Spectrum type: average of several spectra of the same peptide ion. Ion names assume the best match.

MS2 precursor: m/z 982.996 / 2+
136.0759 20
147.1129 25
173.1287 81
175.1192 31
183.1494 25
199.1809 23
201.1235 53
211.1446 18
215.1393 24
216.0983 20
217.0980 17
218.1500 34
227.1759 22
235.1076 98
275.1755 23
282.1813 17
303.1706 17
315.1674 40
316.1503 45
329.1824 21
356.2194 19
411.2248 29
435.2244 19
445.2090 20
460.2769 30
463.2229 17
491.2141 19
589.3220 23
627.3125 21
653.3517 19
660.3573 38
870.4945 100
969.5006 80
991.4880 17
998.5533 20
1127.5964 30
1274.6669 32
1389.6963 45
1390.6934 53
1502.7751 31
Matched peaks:
m/z 147.1129: y1+ +K
m/z 218.1500: y2+ +A
m/z 460.2769: y4+ +LE
m/z 589.3220: y5+ +E
m/z 660.3573: y6+ +A
m/z 870.4945: y8+ +PI
m/z 998.5533: y9+ +Q
m/z 1127.5964: y10+ +E
m/z 1274.6669: y11+ +F
m/z 1389.6963: y12+ +D
m/z 1502.7751: y13+ +L
m/z 201.1235: b2+ +SL
m/z 316.1503: b3+ +N[Deamidated]
m/z 463.2229: b4+ +F
m/z 329.1824: y3-H2O+
m/z 445.2090: b4-H2O+
m/z 173.1287: a2+
m/z 435.2244: a4+
m/z 183.1494: internal-PI-CO
m/z 211.1446: internal-PI
m/z 282.1813: internal-PIA
m/z 411.2248: internal-PIAE
m/z 491.2141: internal-N[Deamidated]FLD
m/z 653.3517: internal-PIAELE
m/z 1390.6934: y12+ M+1
Ranking:
1. SLN[Deamidated]FLDFEQPIAELEAK - secure, 99%
Formula: C90H137N19O30
Matched intensity: 64%
Bonds covered: 13 of 16
Taxon: Escherichia coli
Residues whose order the peaks leave open: S1-L2, P10-I11, L14-E15

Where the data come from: Organism of origin: Escherichia coli. Fragmentation: HCD.